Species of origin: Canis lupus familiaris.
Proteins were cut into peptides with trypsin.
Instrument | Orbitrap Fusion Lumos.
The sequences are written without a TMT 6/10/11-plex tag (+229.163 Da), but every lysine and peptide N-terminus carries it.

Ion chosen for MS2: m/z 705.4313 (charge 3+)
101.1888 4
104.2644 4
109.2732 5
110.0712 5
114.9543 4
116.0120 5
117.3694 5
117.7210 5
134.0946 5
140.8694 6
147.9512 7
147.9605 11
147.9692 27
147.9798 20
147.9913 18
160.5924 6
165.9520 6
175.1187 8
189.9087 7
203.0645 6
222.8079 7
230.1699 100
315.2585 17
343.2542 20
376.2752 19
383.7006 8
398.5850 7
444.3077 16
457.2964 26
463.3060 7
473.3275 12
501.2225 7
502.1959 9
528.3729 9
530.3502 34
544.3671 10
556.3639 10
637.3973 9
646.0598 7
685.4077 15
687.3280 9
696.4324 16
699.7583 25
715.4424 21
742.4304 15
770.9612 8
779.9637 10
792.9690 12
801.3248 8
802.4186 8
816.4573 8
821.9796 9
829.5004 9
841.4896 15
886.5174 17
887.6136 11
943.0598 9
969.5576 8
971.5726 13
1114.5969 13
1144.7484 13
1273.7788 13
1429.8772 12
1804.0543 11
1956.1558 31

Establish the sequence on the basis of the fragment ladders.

The precursor ion at m/z 705.4313 carries charge 3+, so its neutral mass is 2113.272 Da.

y-ion series, C-terminus onward, starting at 19.018 (water plus a proton):
y1 376.2752: +357.2574 = K(+229.16)
y2 473.3275: +97.0523 = P
y3 530.3502: +57.0227 = G
y4 887.6136: +357.2634 = K(+229.16)
y ion 1144.7484: +257.1348 = perhaps A + W, or R + T (order unknown)
y ion 1273.7788: +129.0304 = E
y ion 1429.8772: +156.0984 = perhaps R, or G + V (order unknown)
Delta (MH+ - last y): 684.40 = a stretch that the mass alone does not identify

In the b series, reading runs from the N-terminus and begins at a proton (1.007):
b1 343.2542: +342.2469 = L/I with the terminal +229.16
b2 457.2964: +114.0422 = N
b3 556.3639: +99.0675 = V
b4 685.4077: +129.0438 = E
b5 742.4304: +57.0227 = G
b6 841.4896: +99.0592 = V
b ion 1114.5969: +273.1073 = perhaps S + W (order unknown)

Joining the ladders at b 1114.5969 and y 1144.7484: 144.06 = perhaps G + S (order unknown)
Joining the ladders at b 1114.5969 and y 887.6136: 113.08 = L/I

That gives LNVEGVE{144.06}LKGPK; these steps do not settle the rest. I and L are not distinguished.

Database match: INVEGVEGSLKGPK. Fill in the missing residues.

- GS: calculated 144.053, observed 144.06
Whole peptide: calculated 2113.272 Da, measured 2113.272.

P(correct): 0.99
Fragment annotation: 230.1699: tag ion, 315.2585: a1, 343.2542: b1, 376.2752: y1, 444.3077: y4^2, 457.2964: b2, 473.3275: y2, 528.3729: a3, 530.3502: y3, 544.3671: y6^2, 556.3639: b3, 637.3973: y8^2, 685.4077: b4, 699.7583: precursor-17^3, 715.4424: y10^2, 742.4304: b5, 770.9612: y11-18^2, 779.9637: y11^2, 792.9690: b11^2, 829.5004: y12^2, 841.4896: b6, 886.5174: y13^2, 887.6136: y4, 1114.5969: b9, 1144.7484: y7, 1273.7788: y8, 1429.8772: y10